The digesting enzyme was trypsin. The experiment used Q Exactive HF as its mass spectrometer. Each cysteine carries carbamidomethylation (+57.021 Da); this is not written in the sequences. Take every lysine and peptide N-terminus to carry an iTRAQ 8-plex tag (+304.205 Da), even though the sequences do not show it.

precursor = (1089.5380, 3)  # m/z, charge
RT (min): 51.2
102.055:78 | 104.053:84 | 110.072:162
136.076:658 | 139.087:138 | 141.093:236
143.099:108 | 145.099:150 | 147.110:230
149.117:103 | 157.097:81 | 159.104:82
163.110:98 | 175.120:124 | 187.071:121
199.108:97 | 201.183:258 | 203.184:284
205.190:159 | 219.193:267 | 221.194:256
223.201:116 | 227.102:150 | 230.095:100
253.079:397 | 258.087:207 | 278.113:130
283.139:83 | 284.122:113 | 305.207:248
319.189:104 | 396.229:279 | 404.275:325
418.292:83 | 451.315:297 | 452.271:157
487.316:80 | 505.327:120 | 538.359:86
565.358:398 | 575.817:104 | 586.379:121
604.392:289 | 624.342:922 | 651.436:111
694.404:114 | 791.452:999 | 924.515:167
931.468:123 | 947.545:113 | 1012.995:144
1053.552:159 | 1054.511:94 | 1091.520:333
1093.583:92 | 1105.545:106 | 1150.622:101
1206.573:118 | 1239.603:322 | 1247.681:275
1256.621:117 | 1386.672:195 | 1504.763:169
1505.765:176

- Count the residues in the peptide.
  Its length is 23 residues.

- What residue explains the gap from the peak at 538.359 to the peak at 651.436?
  The separation is 113.077, consistent with leucine or isoleucine (L/I) at residue mass 113.084.

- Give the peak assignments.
  102.055 is imm(E), 136.076 is imm(Y), 284.122 is internal-PEG, 451.315 is y1, 538.359 is y2, 565.358 is b2, 575.817 is y8^2+, 624.342 is y9^2+, 651.436 is y3, 1053.552 is b6, 1150.622 is y8, 1239.603 is b8, 1247.681 is y9, 1386.672 is b9, 1504.763 is y11, 1505.765 is y11 M+1

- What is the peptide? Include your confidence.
  FLTEEEGEFYNVPCPPEGTDISK (99%)

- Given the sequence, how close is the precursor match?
  Theory gives m/z 1089.5390; the error is then -0.9 ppm.

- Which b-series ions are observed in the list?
  b2, b6, b8 and b9.